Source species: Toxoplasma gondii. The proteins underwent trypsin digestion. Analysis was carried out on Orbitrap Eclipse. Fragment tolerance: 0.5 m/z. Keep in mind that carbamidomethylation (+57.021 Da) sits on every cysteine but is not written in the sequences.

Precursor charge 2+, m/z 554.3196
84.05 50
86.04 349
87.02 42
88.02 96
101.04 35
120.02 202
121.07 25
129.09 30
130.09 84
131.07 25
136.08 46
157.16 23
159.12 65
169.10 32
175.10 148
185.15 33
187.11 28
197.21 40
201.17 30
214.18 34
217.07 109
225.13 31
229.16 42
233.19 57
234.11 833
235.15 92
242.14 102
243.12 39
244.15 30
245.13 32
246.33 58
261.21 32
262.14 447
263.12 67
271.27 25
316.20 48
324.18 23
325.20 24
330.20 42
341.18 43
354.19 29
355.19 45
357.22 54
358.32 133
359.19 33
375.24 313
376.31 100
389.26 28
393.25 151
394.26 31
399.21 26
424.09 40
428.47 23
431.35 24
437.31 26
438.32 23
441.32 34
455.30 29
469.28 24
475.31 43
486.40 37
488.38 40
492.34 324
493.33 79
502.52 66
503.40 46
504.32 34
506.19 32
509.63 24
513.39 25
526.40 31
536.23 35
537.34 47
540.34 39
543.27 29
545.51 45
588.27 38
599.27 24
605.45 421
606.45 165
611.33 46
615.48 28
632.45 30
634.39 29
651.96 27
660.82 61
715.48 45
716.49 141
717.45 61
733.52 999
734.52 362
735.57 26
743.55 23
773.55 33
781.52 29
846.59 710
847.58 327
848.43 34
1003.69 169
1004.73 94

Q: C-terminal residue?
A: Residue: arginine (R).

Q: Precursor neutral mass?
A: 1106.625 Da, the result of (m/z minus 1.00728) times 2.

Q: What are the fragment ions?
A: 86.04 Imm-L/I | 120.02 Imm-F | 157.16 y1-H2O | 175.10 y1 | 229.16 y2-NH3 | 234.11 a2 | 245.13 b2-NH3 | 246.33 y2 | 262.14 b2 | 357.22 b3-H2O | 375.24 b3 | 376.31 b3 M+1 | 393.25 y3 | 394.26 y3 M+1 | 492.34 y4 | 493.33 y4 M+1 | 605.45 y5 | 606.45 y5 M+1 | 715.48 b6 | 716.49 y6-NH3 | 717.45 y6-NH3 M+1 | 733.52 y6 | 734.52 y6 M+1 | 846.59 y7 | 847.58 y7 M+1

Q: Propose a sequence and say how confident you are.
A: NFIQIVFAR, very strong